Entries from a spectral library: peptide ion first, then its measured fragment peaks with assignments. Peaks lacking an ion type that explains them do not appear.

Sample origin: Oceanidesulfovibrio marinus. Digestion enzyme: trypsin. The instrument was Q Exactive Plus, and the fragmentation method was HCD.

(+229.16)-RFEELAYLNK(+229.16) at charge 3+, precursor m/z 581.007
120.0808 | 0.03 [immonium F]
136.0755 | 0.68 [immonium Y]
207.1121 | 0.06 [internal-AY-28]
228.1341 | 0.03 [internal-LN]
230.1699 | 0.33 [cleaved tag]
235.1074 | 0.03 [internal-AY]
249.1592 | 0.14 [internal-YL-28]
277.1540 | 0.06 [internal-YL]
302.2040 | 0.04 [y3^2+]
331.6940 | 0.13 [b3^2+]
376.2746 | 0.35 [y1]
396.2153 | 0.43 [b4^2+]
444.2427 | 0.03 [b5-17^2+]
452.7571 | 0.32 [b5^2+]
473.2911 | 0.09 [y2-17]
488.2760 | 0.61 [b6^2+]
490.3178 | 1.00 [y2]
569.8077 | 0.54 [b7^2+]
575.0011 | 0.05 [p-18^3+]
575.3318 | 0.19 [p-17^3+]
603.4017 | 0.57 [y3]
626.3491 | 0.18 [b8^2+]
683.3722 | 0.08 [b9^2+]
766.4654 | 0.27 [y4]
774.3958 | 0.10 [b4-17]
791.4235 | 0.07 [b4]
837.5016 | 0.11 [y5]
887.4804 | 0.03 [b5-17]
904.5101 | 0.08 [b5]
947.5453 | 0.06 [a6]
950.5844 | 0.04 [y6]
958.5178 | 0.09 [b6-17]
975.5446 | 0.22 [b6]
1110.6117 | 0.04 [a7]
1138.6057 | 0.11 [b7]
P(correct): 99%